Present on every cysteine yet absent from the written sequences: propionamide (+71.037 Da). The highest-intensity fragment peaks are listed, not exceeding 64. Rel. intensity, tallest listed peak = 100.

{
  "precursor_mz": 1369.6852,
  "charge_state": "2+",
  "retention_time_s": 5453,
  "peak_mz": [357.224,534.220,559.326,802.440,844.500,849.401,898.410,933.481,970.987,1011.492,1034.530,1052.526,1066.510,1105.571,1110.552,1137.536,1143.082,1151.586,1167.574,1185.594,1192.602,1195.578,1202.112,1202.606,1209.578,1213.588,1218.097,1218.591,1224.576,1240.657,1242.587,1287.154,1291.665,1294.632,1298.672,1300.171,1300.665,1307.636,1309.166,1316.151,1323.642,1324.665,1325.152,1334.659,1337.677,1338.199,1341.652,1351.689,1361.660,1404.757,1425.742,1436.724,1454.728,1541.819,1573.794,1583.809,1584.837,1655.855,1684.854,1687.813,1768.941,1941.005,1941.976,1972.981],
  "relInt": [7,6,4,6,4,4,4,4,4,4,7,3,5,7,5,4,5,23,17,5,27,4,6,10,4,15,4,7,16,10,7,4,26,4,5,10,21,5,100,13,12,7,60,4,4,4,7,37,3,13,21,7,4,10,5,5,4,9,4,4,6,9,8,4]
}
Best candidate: LTTPTYGDLNHLVSATM[+15.9949]SGVTTCLR
ID confidence: 60%
Could also be: none
Fragment matches: 849.40 [b8], 1137.54 [y10-H2O], 1185.59 [a11], 1195.58 [b11-H2O], 1213.59 [b11], 1337.68 [precursor-CH4SO++], 1425.74 [b13], 1583.81 [b15], 1684.85 [b16]

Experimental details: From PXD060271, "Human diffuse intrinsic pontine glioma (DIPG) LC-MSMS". Sample: Homo sapiens. Proteins were subjected to digestion with trypsin. Which instrument and fragmentation? Q Exactive HF and HCD.